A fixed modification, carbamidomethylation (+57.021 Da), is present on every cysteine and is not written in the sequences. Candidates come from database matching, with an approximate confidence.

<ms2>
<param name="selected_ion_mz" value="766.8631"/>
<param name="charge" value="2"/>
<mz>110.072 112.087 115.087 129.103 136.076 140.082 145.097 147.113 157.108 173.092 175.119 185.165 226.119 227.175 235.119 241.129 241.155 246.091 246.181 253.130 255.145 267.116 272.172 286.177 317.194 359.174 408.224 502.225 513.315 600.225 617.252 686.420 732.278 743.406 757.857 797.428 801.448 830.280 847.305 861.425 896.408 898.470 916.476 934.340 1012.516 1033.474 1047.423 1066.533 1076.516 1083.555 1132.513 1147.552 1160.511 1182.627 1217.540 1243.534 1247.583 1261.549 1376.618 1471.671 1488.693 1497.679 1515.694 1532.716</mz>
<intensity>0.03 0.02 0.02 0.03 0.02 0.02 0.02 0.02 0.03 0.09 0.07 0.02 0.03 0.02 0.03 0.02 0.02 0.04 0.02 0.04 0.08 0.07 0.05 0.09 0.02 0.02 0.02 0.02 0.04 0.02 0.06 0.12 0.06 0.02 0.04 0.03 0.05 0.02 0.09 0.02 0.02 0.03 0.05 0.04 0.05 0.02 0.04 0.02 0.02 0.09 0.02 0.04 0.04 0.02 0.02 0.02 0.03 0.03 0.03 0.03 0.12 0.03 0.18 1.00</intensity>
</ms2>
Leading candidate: RESEDDDSLLTPR (secure, 99%)
Modifications: none | Calculated mass: 1531.7114 Da | Error: +0.1 ppm | Explained intensity: 58% | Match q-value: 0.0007 | Species: Spodoptera frugiperda | Precursor neutral mass: 1531.712 Da | Order not shown by the fragments: S3-E4
Marked peaks:
1532.716,precursor
686.420,y6
847.305,b7
255.145,y2-NH3
175.119,y1
732.278,b6
617.252,b5
801.448,y7
916.476,y8
272.172,y2
1047.423,b9
1160.511,b10
757.857,precursor-H2O(2+)
934.340,b8
1247.583,y11
1376.618,y12
1261.549,b11
898.470,y8-H2O
157.108,y1-H2O
830.280,b7-NH3
1132.513,a10
1243.534,b11-H2O
600.225,b5-NH3
112.087,Imm-R-NH3
502.225,b4

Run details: Species in the dataset: Spodoptera frugiperda and Trichoplusia ni. Experimental condition: strain: Sf21; material: cells; extract: tryptic peptides, high pH reversed-phase prefractionated; method: MaxQuant Andromeda peak list, HCD FTMS. Digestion was done with trypsin. Note that fragments of known charge are reported as if singly charged.